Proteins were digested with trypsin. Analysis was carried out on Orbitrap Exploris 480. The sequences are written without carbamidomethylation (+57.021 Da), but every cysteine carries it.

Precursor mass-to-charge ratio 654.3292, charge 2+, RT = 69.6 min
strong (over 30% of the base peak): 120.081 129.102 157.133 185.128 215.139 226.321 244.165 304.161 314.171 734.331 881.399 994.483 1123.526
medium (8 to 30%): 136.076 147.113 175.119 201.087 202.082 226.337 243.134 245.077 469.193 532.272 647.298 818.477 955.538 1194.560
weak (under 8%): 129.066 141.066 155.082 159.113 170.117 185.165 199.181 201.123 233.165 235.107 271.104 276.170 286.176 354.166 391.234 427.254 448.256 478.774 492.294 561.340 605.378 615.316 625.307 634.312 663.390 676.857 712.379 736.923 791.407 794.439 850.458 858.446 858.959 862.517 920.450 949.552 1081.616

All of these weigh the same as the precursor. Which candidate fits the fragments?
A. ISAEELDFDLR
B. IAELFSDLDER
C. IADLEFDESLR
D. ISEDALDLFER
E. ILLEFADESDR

Choose B, IAELFSDLDER. Matched b and y fragment ions: 3 for A, 12 for B, 4 for C, 4 for D and 2 for E.

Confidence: 0.99
Fragment assignments:
120.081	F immonium
157.133	a2
175.119	y1
185.128	b2
201.087	int(AE)
235.107	int(FS)
245.077	int(DE)
286.176	a3
304.161	y2
314.171	b3
427.254	b4
532.272	y4
647.298	y5
734.331	y6
881.399	y7
994.483	y8
1123.526	y9
1194.560	y10
Probable co-eluting peptide: ELEDFKLQHGSILGFPK, 3+, precursor 653.35. Ions: y1 147.113, b2 243.134, y2 244.165, y3 391.234, y4 448.256, y5 561.340, y8 818.477, y9 955.538